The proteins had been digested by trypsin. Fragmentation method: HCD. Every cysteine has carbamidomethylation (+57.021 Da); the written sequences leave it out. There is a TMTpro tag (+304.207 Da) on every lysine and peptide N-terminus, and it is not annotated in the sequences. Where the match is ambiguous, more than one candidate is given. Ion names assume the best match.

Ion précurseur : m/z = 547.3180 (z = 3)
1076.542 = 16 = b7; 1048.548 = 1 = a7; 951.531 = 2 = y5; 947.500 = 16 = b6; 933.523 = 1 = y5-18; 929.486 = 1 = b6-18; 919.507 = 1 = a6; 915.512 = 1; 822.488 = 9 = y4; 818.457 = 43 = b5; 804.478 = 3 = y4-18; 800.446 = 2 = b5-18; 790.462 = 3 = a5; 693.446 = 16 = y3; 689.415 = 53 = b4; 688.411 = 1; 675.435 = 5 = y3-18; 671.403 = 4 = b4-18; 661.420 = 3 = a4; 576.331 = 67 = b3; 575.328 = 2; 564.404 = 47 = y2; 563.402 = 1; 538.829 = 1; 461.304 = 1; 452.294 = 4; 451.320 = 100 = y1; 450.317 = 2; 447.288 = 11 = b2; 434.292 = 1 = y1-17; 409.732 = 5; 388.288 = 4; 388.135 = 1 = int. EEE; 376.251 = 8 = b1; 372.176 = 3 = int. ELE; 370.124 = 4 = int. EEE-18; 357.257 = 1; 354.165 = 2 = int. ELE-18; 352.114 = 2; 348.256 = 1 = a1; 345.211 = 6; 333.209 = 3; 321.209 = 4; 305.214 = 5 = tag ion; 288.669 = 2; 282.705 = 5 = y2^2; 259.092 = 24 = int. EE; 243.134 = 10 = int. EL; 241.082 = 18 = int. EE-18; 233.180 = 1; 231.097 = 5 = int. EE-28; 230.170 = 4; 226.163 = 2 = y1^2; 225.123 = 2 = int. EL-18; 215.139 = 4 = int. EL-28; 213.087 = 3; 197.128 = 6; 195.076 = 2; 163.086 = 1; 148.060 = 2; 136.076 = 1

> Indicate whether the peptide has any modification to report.
No modifications to list.

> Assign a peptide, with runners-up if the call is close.
1) AAELEEELK: 0.99

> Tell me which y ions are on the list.
y1, y2, y3, y4 and y5.